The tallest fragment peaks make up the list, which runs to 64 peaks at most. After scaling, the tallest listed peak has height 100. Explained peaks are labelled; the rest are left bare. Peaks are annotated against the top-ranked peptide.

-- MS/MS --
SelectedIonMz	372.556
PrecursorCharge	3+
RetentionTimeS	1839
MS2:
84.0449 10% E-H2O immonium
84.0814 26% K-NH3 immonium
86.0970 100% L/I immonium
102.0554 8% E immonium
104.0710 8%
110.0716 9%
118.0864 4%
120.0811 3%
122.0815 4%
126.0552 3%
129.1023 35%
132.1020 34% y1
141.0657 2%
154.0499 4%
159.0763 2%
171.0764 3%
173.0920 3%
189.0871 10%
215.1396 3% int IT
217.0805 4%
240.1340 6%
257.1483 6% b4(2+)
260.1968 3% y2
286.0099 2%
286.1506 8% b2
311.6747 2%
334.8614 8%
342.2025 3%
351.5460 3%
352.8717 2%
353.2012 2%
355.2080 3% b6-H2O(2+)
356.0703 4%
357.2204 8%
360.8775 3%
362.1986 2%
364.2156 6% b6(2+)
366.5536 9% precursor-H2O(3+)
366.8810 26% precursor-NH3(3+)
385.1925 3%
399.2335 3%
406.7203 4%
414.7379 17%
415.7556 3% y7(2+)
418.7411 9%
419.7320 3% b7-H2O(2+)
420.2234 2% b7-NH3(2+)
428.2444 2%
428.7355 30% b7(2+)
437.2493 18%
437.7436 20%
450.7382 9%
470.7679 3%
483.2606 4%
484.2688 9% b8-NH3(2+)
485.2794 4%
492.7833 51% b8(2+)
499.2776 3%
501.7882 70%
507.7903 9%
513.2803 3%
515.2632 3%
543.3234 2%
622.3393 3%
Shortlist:
  REARITEKL | 99%
Modifications: none; Chemical formula: C47H86N16O15; Monoisotopic mass: 1114.6459 Da; Explained intensity: 51%; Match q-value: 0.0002; Source protein: SWI/SNF-related matrix-associated actin-dependent regulator of chromatin subfamily A member 4 (SMARCA4, P51532); Organism: Homo sapiens; Measured neutral mass: 1114.646 Da; Order not fixed by the main ion series: R1-E2, A3-R4, I5-T6

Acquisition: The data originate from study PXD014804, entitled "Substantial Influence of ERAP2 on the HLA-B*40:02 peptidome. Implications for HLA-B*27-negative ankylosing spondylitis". Species of origin: Homo sapiens. Sample conditions: strain: HMy2.C1R transfected with HLA-B*40:02; material: B lymphoblastoid cells; extract: HLA class I-bound peptides (W6/32 immunoaffinity, acid elution). Digestion protocol: none (no protease). Spectra from Q Exactive, fragmentation method HCD.